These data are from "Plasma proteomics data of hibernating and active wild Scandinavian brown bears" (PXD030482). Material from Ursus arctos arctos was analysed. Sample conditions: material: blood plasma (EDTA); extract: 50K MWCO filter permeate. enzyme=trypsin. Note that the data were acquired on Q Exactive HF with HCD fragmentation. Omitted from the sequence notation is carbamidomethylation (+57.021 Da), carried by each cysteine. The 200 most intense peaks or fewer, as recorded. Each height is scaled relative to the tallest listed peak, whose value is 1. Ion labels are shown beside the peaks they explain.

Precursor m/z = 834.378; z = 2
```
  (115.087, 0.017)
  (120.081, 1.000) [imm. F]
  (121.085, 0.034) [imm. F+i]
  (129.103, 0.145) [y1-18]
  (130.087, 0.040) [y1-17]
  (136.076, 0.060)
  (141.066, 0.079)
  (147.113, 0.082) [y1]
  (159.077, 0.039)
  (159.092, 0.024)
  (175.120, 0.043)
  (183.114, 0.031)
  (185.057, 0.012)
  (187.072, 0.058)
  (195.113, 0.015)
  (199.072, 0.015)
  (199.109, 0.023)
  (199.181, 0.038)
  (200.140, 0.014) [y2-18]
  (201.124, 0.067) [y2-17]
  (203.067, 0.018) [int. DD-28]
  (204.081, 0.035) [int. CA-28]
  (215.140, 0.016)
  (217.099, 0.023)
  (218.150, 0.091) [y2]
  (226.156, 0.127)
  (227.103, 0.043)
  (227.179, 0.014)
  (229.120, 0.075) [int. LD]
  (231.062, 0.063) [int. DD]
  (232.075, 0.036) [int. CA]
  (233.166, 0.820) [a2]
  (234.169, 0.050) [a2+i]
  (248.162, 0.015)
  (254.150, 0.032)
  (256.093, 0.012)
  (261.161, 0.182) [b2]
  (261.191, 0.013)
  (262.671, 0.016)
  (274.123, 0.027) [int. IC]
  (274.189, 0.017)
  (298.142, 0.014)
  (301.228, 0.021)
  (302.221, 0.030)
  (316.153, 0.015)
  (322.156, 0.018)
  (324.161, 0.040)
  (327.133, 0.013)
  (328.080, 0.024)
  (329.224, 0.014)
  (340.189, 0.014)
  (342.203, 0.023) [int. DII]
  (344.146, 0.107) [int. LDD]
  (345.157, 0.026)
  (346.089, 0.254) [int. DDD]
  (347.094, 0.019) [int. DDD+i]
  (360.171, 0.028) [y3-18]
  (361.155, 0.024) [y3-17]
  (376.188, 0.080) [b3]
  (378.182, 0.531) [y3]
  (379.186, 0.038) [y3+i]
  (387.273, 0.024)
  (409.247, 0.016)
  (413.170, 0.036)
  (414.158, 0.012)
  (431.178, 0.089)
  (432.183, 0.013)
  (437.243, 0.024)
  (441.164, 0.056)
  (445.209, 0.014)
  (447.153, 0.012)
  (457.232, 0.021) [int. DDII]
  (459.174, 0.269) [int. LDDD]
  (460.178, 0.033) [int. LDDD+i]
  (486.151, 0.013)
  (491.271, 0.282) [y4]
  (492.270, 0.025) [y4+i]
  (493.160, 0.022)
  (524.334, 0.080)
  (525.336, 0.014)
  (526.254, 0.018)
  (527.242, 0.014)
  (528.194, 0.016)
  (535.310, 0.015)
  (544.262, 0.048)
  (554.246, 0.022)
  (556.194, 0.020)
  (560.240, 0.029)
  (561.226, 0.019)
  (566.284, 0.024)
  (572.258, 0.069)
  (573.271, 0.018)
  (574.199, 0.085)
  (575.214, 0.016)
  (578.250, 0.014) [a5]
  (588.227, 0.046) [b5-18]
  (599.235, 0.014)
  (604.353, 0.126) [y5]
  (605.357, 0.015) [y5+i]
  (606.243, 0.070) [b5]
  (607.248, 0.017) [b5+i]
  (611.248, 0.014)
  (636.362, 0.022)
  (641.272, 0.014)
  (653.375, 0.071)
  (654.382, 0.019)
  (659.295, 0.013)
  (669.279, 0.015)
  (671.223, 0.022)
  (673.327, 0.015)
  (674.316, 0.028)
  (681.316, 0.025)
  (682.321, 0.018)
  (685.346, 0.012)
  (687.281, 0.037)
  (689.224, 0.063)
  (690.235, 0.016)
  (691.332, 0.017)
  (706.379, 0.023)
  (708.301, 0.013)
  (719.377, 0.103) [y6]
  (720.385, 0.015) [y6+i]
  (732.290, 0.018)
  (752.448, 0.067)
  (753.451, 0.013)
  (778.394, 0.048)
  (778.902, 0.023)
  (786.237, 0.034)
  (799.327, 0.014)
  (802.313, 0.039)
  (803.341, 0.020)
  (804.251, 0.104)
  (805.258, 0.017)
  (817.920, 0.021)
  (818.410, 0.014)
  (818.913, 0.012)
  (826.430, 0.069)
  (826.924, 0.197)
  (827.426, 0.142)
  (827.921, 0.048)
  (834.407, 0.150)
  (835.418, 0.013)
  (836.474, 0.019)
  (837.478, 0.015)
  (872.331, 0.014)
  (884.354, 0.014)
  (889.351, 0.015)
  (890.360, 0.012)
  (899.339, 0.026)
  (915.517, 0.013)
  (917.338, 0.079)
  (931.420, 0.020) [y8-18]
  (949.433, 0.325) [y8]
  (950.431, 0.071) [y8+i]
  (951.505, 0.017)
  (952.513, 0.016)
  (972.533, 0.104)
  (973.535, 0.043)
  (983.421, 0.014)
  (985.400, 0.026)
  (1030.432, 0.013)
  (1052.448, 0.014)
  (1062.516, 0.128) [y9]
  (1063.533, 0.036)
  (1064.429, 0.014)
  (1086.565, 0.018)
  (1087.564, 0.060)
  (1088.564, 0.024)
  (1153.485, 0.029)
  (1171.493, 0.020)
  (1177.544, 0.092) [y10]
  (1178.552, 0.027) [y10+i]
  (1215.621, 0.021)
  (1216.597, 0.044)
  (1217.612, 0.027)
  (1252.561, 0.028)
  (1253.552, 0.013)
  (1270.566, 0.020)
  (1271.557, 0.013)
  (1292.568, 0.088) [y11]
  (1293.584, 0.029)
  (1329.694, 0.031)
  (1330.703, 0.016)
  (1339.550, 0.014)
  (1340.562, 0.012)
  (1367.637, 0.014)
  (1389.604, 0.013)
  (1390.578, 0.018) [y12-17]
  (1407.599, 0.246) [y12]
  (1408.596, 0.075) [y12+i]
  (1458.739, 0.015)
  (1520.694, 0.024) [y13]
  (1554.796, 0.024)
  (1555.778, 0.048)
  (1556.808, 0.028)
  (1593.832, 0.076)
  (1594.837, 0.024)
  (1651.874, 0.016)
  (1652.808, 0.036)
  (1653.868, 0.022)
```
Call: FLDDDIDDDIICAK, very high
Monoisotopic mass: 1666.7396 Da
Share of listed intensity explained: 57%
Bond coverage: 12 of 13
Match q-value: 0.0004
Measured neutral mass: 1666.741 Da
Stretches of unproven order: none